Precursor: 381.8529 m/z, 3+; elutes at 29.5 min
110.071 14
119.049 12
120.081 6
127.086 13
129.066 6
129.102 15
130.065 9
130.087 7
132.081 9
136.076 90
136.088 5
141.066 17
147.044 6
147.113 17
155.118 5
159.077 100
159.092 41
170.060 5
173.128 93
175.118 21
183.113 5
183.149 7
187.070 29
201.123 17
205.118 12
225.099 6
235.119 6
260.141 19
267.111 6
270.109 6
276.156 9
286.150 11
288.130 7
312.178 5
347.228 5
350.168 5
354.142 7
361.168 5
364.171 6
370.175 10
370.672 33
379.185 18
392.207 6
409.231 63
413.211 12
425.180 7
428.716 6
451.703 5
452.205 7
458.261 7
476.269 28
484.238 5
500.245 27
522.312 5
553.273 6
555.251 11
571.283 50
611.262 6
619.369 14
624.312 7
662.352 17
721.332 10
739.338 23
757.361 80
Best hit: DATVWASHEK
Match confidence: 0.99
Alternative assignments: -
Share of listed intensity explained: 56%
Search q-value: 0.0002
Matched peaks:
  159.08 a2
  173.13 internal TV-CO
  757.36 y6
  571.28 y5
  159.09 immonium W
  370.67 y6-NH3^2
  187.07 b2
  500.25 y4
  379.19 y6^2
  147.11 y1
  201.12 internal TV
  129.10 y1-H2O
  110.07 immonium H
  413.21 y3
  555.25 b5-H2O
  286.15 y7^3
  370.18 y6-H2O^2
  276.16 y2
  130.09 y1-NH3
  354.14 internal SHE
  425.18 internal ASHE
  225.10 internal SH
  270.11 b3-H2O
  428.72 y7^2
  553.27 y5-H2O
  183.11 internal TV-H2O

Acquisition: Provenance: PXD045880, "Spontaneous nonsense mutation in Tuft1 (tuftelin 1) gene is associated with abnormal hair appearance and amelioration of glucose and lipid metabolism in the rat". Taxon: Rattus norvegicus. The digest was prepared with trypsin. Instrument: Orbitrap Exploris 480; fragmentation: HCD.